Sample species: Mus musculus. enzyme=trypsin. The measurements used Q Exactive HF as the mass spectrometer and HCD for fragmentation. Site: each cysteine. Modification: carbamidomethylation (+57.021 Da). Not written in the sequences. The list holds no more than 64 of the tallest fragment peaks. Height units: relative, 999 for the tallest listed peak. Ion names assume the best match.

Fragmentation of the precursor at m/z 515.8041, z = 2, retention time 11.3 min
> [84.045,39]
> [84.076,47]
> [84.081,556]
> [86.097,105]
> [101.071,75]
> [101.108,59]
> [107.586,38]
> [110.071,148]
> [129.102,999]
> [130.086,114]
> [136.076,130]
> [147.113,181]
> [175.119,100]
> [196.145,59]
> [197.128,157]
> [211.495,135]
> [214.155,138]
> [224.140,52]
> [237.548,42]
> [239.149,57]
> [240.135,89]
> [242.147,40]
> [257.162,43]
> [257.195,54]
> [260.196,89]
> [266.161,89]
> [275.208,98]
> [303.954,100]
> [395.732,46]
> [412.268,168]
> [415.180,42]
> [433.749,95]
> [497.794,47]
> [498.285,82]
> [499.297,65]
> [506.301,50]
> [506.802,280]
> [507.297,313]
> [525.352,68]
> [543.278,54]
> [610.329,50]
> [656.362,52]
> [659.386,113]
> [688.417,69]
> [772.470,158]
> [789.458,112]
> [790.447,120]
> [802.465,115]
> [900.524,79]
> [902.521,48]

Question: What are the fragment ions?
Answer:
84.045: imm. Q-NH3
84.081: imm. K-NH3
86.097: imm. L/I
101.071: a1
101.108: imm. K
110.071: imm. H
129.102: y1-H2O
130.086: y1-NH3
136.076: imm. Y
147.113: y1
214.155: a2
224.140: b2-H2O
242.147: b2
275.208: y2
412.268: y3
433.749: b7-H2O++
506.802: precursor-H2O++
507.297: precursor-NH3++
525.352: y4
688.417: y5
789.458: y6

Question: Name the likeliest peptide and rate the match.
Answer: QLTYIHKK 99%